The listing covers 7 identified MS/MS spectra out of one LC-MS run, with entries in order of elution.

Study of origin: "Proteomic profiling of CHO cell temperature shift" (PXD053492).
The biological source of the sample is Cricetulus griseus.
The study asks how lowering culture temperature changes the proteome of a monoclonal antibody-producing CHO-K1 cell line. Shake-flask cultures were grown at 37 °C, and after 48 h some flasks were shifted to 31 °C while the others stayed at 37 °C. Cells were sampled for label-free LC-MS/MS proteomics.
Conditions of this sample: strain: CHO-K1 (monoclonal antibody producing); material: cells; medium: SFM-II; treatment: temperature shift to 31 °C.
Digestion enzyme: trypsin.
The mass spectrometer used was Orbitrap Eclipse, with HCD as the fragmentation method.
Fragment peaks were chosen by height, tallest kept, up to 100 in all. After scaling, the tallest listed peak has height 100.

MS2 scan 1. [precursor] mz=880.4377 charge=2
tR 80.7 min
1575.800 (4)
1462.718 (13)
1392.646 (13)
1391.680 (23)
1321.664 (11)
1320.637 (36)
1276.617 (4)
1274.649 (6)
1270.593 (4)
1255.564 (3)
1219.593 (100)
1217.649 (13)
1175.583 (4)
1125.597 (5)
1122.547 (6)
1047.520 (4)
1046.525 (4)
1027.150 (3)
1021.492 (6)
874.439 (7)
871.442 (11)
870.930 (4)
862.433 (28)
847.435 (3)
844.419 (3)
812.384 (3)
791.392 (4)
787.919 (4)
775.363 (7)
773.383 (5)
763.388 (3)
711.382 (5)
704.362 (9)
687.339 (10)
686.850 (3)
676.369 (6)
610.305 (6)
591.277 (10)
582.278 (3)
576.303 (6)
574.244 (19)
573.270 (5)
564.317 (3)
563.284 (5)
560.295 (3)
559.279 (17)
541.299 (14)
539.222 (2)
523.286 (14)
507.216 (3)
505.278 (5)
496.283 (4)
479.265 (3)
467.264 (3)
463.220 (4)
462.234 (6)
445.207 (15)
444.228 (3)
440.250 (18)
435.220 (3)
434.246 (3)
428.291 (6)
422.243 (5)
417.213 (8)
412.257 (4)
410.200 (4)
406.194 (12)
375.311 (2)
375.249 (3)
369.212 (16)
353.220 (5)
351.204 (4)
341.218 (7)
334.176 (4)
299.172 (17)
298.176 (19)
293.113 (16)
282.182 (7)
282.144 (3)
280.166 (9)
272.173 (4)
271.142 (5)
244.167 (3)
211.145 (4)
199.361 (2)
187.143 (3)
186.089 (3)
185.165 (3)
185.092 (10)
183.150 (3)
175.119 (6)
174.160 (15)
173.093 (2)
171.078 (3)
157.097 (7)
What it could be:
1) SPLAATPTFVTDGETPR (prob. 90%)
Calculated mass: 1758.8788 Da | Measured neutral mass: 1758.861 Da
Peak annotations: 157.097 a2, 173.093 internal AT, 175.119 y1, 183.150 internal PL-28, 185.092 b2, 211.145 internal PL, 272.173 y2, 280.166 b3-18, 282.182 internal PLA, 298.176 b3, 341.218 a4, 351.204 b4-18, 353.220 internal PLAA, 369.212 b4, 412.257 a5, 422.243 b5-18, 440.250 b5, 463.220 internal FVTD, 523.286 b6-18, 541.299 b6, 559.279 y5, 610.305 y11^2+, 687.339 y13-18^2+, 775.363 y7, 871.442 precursor-18^2+, 874.439 y8, 1021.492 y9, 1122.547 y10, 1219.593 y11, 1320.637 y12, 1391.680 y13, 1462.718 y14, 1575.800 y15

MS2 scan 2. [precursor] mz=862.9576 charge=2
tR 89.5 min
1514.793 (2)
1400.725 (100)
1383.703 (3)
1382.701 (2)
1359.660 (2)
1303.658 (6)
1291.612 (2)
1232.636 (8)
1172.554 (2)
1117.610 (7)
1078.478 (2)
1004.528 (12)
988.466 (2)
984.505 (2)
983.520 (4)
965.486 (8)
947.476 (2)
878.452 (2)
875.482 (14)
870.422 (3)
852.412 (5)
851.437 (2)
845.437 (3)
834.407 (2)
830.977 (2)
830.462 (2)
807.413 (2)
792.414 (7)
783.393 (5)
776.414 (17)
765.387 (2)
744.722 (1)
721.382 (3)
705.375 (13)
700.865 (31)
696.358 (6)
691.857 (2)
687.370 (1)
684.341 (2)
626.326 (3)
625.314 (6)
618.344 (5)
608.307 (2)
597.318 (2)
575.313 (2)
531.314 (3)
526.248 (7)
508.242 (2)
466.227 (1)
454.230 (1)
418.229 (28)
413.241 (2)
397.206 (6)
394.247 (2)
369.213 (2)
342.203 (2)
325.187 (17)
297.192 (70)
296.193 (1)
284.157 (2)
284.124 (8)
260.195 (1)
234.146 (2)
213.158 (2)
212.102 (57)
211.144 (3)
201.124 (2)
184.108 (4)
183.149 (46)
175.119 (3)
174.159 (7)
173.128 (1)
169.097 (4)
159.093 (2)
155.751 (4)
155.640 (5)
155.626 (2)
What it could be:
1) GGPIPADLEVASSLPSSK (prob. 99%)
Calculated mass: 1723.8992 Da | Measured neutral mass: 1723.901 Da
Peak annotations: 169.097 internal PA, 173.128 internal SL-28, 183.149 internal PI-28, 184.108 a3, 201.124 internal SL, 211.144 internal PI, 212.102 b3, 234.146 y2, 284.124 internal PAD, 297.192 a4, 325.187 b4, 342.203 internal LEV, 397.206 internal IPAD, 413.241 internal LEVA, 418.229 y4, 526.248 internal PADLE, 531.314 y5, 608.307 b7, 618.344 y6, 687.370 y7-18, 691.857 y14-18^2+, 700.865 y14^2+, 705.375 y7, 721.382 b8, 776.414 y8, 875.482 y9, 1004.528 y10, 1117.610 y11, 1232.636 y12, 1383.703 y14-17, 1400.725 y14

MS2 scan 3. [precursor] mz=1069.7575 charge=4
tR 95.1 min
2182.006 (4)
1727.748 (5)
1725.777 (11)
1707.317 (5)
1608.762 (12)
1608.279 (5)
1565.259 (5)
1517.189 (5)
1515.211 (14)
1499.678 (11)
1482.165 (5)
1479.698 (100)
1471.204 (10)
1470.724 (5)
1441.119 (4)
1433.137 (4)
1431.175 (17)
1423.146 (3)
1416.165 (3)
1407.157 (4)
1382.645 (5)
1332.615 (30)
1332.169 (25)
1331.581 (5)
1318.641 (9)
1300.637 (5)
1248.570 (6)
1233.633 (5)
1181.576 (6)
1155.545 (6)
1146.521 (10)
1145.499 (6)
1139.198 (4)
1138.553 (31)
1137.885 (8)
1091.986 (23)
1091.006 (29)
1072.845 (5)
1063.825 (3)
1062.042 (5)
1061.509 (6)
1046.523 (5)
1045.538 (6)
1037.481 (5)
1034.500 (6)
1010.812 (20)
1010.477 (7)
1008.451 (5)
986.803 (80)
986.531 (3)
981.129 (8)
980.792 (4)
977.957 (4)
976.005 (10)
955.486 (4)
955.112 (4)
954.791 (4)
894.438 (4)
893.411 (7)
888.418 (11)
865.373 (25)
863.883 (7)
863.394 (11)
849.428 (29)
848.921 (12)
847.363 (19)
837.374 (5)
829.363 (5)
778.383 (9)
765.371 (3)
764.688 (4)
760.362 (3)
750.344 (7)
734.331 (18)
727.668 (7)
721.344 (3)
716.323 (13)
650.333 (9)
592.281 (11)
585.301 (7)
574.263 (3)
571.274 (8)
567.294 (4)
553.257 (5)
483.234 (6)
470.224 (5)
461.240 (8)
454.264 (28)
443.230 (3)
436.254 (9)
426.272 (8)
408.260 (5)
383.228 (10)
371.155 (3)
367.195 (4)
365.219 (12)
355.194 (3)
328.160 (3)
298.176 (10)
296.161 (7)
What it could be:
1) GSEPVTYMPVSVAPPTPAWQPETKPEPAWHDQDETSSVK (prob. 99%)
Calculated mass: 4275.0107 Da | Measured neutral mass: 4275.001 Da
Peak annotations: 296.161 internal PPT, 298.176 internal PVT, 365.219 internal VAPP, 367.195 internal APPT, 371.155 b4, 383.228 internal PVSV, 454.264 internal PVSVA, 461.240 internal PVTY, 470.224 b5, 483.234 internal PAWQ, 553.257 b6-18, 571.274 b6, 592.281 internal PVTYM, 650.333 y6, 716.323 b7-18, 727.668 y19^3+, 734.331 b7, 750.344 y13^2+, 765.371 y7, 847.363 b8-18, 863.394 y15^2+, 865.373 b8, 888.418 y23^3+, 893.411 y8, 977.957 y17^2+, 986.803 y26^3+, 1008.451 y9, 1010.477 y27^3+, 1010.812 y27^3+ 13C, 1061.509 b10, 1091.006 y19^2+, 1137.885 y31^3+, 1145.499 y10, 1146.521 y20-17^2+, 1181.576 y32^3+, 1300.637 b13-18, 1318.641 b13, 1331.581 y11, 1382.645 y24^2+, 1431.175 y25^2+, 1471.204 y26-17^2+, 1479.698 y26^2+, 1499.678 y13, 1515.211 y27^2+, 1608.279 y29^2+, 1725.777 y15

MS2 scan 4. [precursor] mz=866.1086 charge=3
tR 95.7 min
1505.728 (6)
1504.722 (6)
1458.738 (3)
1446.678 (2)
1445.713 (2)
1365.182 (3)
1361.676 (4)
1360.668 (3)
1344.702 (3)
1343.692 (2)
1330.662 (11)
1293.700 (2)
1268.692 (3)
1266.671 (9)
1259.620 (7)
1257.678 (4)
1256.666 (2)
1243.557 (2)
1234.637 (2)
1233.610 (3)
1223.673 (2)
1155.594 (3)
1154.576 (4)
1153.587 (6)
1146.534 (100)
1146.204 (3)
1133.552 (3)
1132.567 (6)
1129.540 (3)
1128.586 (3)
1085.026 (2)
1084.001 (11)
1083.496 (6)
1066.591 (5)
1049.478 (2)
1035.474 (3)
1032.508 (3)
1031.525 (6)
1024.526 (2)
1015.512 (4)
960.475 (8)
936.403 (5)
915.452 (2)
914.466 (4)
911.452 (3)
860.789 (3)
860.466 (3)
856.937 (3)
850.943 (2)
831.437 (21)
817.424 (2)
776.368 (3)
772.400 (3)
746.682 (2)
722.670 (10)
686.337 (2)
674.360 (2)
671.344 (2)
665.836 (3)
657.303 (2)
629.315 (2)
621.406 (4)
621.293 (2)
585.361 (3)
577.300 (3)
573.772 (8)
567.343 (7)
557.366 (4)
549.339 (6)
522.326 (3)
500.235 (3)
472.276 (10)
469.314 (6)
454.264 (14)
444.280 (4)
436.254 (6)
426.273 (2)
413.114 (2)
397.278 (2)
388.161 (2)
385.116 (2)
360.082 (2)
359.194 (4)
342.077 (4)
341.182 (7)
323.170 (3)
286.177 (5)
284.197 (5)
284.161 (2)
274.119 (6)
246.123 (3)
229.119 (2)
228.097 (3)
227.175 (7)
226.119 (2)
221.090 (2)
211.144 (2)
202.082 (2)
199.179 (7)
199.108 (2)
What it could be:
1) NKPLQSLQEDLPTTAEPLMEVSR (prob. 90%)
Calculated mass: 2595.3214 Da | Measured neutral mass: 2595.304 Da
Peak annotations: 226.119 b2-17, 323.170 b3-17, 436.254 b4-17, 577.300 b10^2+, 621.293 y5, 665.836 y12^2+, 831.437 y7, 960.475 y8, 1031.525 y9, 1132.567 y10, 1153.587 b10, 1233.610 y11, 1266.671 b11, 1330.662 y12

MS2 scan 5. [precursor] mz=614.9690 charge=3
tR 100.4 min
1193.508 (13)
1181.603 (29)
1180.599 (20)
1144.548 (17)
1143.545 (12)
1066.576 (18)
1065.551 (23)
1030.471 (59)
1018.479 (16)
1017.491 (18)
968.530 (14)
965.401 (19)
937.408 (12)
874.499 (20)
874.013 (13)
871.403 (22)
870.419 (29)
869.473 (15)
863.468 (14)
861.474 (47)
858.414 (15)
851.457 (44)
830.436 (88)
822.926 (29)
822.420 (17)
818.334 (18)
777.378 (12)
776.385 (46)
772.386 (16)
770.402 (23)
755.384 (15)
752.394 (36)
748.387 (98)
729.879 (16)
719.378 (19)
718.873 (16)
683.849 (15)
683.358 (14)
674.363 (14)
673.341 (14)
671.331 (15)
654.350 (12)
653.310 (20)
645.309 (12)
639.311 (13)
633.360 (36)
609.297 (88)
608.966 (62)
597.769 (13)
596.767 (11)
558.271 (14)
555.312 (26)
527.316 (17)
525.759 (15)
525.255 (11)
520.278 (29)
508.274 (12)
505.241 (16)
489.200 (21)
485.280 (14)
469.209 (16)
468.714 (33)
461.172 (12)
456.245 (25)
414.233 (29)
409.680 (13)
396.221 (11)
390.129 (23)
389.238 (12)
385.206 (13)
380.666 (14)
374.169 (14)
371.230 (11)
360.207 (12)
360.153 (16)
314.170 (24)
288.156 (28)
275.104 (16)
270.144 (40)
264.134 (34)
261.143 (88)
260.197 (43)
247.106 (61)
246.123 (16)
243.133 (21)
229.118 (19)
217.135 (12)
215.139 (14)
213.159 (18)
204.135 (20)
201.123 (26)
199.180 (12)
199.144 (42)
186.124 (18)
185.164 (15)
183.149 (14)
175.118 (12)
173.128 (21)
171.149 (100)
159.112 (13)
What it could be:
1) QYDAGKDGFIDLMELK (prob. 99%)
Calculated mass: 1841.8870 Da | Measured neutral mass: 1841.885 Da
Peak annotations: 260.197 y2, 264.134 a2, 275.104 b2-17, 371.230 y3-18, 380.666 b7-18^2+, 389.238 y3, 390.129 b3-17, 461.172 b4-17, 489.200 internal DLME, 520.278 y4, 596.767 b11-18^2+, 608.966 precursor-18^3+, 609.297 precursor-17^3+, 633.360 y5, 653.310 b12-18^2+, 683.358 y12^2+, 718.873 y13^2+, 719.378 y13^2+ 13C, 748.387 y6, 776.385 y14^2+, 818.334 b8-17, 861.474 y7, 965.401 b9-17, 1065.551 y9, 1180.599 y10, 1181.603 y10 13C, 1193.508 b11-17
Probably co-isolated: AALEAVGGTVVLE (2+, m/z 614.84): 261.143 y2, 385.206 b4, 456.245 b5, 555.312 b6, 770.402 b9, 869.473 b10

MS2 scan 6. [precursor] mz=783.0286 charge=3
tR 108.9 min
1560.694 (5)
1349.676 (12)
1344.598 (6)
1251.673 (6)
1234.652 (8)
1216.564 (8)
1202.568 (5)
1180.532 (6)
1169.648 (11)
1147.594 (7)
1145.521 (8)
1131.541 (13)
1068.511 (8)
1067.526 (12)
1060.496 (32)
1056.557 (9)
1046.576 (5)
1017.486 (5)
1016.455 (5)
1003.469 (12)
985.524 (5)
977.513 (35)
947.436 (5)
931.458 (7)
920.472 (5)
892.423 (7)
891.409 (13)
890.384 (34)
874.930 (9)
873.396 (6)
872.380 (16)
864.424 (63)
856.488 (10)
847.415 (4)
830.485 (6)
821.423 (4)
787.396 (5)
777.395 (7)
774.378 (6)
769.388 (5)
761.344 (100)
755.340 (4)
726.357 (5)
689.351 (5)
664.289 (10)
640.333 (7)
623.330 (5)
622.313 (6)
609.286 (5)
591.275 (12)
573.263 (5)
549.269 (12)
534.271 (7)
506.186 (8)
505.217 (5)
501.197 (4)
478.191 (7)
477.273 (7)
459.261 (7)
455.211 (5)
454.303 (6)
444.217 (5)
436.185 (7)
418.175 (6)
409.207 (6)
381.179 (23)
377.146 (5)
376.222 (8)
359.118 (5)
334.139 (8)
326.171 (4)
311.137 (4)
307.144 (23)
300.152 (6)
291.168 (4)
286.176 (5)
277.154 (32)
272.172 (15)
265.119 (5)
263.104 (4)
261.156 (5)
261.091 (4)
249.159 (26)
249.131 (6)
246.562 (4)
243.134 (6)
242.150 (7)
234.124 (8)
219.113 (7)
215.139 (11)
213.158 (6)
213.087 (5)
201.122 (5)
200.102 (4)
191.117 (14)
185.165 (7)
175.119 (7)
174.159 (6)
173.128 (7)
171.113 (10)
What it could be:
1) LYVTYFGGDEAAGLEPDLEC(cam)K (prob. 99%)
Calculated mass: 2346.0726 Da | Measured neutral mass: 2346.064 Da
Peak annotations: 171.113 internal GL, 173.128 internal VT-28, 200.102 internal AAG, 201.122 internal VT, 213.087 internal PD, 215.139 internal LE-28, 242.150 internal AGL, 243.134 internal LE, 249.159 a2, 265.119 internal TY, 277.154 b2, 300.152 internal GLE, 307.144 y2, 311.137 internal YF, 326.171 internal PDL, 359.118 internal GGDE, 376.222 b3, 377.146 internal FGGD, 381.179 y6^2+, 418.175 y3-18, 436.185 y3, 455.211 internal LEPD, 459.261 b4-18, 477.273 b4, 549.269 y4, 622.313 b5-18, 640.333 b5, 664.289 y5, 761.344 y6, 769.388 b6-18, 787.396 b6, 872.380 y7-18, 890.384 y7, 1003.469 y8, 1016.455 b9, 1060.496 y9, 1131.541 y10, 1145.521 b10, 1202.568 y11, 1216.564 b11, 1344.598 b13, 1560.694 y15

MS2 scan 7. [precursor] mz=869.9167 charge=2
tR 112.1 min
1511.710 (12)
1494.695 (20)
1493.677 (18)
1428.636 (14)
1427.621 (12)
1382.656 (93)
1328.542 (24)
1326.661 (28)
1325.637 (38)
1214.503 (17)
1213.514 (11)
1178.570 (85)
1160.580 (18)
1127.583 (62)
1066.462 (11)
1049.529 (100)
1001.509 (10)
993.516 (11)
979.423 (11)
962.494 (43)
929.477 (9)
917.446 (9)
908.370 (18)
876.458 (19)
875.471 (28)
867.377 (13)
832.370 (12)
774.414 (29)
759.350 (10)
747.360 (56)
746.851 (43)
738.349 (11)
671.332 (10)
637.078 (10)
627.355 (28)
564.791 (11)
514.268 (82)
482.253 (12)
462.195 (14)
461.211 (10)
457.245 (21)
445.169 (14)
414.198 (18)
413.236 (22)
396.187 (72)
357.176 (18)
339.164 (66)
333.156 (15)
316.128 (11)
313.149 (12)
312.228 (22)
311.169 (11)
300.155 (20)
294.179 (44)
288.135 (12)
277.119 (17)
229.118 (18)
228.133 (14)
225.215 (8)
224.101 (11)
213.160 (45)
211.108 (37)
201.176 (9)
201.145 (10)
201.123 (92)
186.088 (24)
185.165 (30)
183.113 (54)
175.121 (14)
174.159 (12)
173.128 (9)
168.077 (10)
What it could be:
1) EVQGFESSTFLGYFK (prob. 99%)
Calculated mass: 1737.8250 Da | Measured neutral mass: 1737.819 Da
Peak annotations: 186.088 internal QG, 201.123 a2, 211.108 b2-18, 228.133 internal VQ, 229.118 b2, 277.119 internal FE, 294.179 y2, 333.156 internal QGF, 339.164 b3-18, 357.176 b3, 396.187 b4-18, 414.198 b4, 457.245 y3, 462.195 internal QGFE, 514.268 y4, 627.355 y5, 746.851 y13-18^2+, 747.360 y13-17^2+, 774.414 y6, 875.471 y7, 962.494 y8, 1049.529 y9, 1178.570 y10, 1325.637 y11, 1382.656 y12, 1428.636 b13-17, 1493.677 y13-17